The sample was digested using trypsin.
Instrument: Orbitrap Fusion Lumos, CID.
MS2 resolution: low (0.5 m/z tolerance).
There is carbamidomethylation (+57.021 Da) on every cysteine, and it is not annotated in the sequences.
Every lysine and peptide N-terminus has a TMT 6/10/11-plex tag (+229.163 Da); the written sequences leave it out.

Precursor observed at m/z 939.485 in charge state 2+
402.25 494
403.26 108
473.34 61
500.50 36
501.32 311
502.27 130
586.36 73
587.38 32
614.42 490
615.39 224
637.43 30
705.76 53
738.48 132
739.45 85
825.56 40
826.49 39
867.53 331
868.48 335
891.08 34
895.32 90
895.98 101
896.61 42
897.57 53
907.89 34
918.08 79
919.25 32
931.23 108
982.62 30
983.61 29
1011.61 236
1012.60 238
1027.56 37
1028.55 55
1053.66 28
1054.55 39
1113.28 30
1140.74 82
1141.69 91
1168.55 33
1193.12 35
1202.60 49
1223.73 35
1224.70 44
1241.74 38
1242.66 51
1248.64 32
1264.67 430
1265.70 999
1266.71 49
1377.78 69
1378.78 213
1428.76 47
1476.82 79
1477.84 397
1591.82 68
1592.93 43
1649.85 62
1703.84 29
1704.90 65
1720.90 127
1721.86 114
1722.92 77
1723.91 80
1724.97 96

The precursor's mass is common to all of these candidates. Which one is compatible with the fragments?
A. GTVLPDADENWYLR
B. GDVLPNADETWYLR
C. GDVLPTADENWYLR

The peptide is GDVLPNADETWYLR (B).

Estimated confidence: high
Peaks accounted for:
m/z 637.43: y4
m/z 738.48: y5
m/z 867.53: y6
m/z 982.62: y7
m/z 1053.66: y8
m/z 1264.67: y10
m/z 1377.78: y11
m/z 1476.82: y12
m/z 1591.82: y13
m/z 402.25: b2
m/z 501.32: b3
m/z 614.42: b4
m/z 825.56: b6
m/z 896.61: b7
m/z 1011.61: b8
m/z 1140.74: b9
m/z 1241.74: b10
m/z 1703.84: b13
m/z 1223.73: b10-H2O
m/z 1224.70: b10-NH3
m/z 473.34: a3
m/z 586.36: a4
m/z 403.26: b2 iso1
m/z 502.27: b3 iso1
m/z 615.39: b4 iso1
m/z 1592.93: y13 iso1